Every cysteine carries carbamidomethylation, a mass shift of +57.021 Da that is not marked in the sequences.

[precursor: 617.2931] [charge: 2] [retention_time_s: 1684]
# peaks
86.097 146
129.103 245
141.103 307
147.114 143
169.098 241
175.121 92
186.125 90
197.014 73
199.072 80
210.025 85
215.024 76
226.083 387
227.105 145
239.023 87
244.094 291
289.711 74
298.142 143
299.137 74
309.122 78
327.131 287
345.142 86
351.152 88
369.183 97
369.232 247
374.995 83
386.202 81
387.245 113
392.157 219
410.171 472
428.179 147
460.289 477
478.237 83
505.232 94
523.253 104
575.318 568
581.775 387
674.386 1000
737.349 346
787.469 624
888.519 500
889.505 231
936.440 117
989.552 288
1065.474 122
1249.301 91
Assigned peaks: 147.114 y1 | 737.349 y7 | 936.440 y9 | 1065.474 y10 | 581.775 y11++ | 169.098 b2 | 298.142 b3 | 369.183 b4 | 129.103 y1-H2O | 141.103 a2
Proposed sequence: APEAQGTVDM(+15.99)AK (prob. 0.99)
Elemental formula: C50H84N14O20S
Precursor error: +0.8 ppm
Share of listed intensity explained: 22%
Cleavages seen: 6 of 11
Observed mass: 1232.572 Da
Likely co-fragmented peptide: ENTTIVDGAGKK, 2+, precursor 616.83. Ions: 244.094 b2 | 345.142 b3 | 460.289 y5 | 575.318 y6 | 674.386 y7 | 787.469 y8 | 888.519 y9

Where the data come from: The proteins underwent trypsin digestion. The experiment used Q Exactive as its mass spectrometer.